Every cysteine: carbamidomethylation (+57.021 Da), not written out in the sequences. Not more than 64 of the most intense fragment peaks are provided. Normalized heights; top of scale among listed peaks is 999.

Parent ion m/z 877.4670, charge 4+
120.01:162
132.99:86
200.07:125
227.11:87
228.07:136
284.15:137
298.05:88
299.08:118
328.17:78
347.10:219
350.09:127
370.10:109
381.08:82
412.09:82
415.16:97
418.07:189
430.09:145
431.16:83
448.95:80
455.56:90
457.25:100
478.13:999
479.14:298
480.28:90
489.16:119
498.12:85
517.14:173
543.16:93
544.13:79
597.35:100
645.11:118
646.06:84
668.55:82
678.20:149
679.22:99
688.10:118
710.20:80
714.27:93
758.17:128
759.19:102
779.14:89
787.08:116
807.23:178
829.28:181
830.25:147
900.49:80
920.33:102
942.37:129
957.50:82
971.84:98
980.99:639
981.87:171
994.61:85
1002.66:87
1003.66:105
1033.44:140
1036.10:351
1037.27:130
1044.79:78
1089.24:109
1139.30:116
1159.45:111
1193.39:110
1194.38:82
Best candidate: FAQAVQIALSSNCITNQIQLLCLLESLPPHK [firm, 99%]
Molecular formula: C155H256N42O46S2; Calculated mass: 3505.8425 Da; Mass error: -1.0 ppm; Explained intensity: 52%; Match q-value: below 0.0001; Protein: Integrator complex subunit 15 (IntS15, Q9VPF9); Location: 332-362; Stretches of unproven order: F1-Q3, S10-N12, C13-I14, T15-I18, S26-L27, H30-K31
Matched peaks: Imm-F = 120.01 | y2+ = 284.15 | b3+ = 347.10 | y3+ = 381.08 | b4+ = 418.07 | y4+ = 478.13 | y4+ iso1 = 479.14 | a5+ = 489.16 | b5+ = 517.14 | b6+ = 645.11 | y6+ = 678.20 | y12++ = 710.20 | b7+ = 758.17 | y7+ = 807.23 | b8+ = 829.28 | y8+ = 920.33 | b9+ = 942.37 | b18++ = 980.99 | y17++ = 1002.66 | y9+ = 1033.44 | b19++ = 1044.79 | y19++ = 1139.30 | y10+ = 1193.39 | y10+ iso1 = 1194.38

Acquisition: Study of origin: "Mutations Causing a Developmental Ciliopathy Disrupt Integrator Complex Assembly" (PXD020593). The study's record names Drosophila melanogaster and Homo sapiens. Sample conditions: strain: S2. Enzyme: trypsin. Mass spectrometer used: Orbitrap Fusion. Fragment m/z values are accurate only to about 0.5.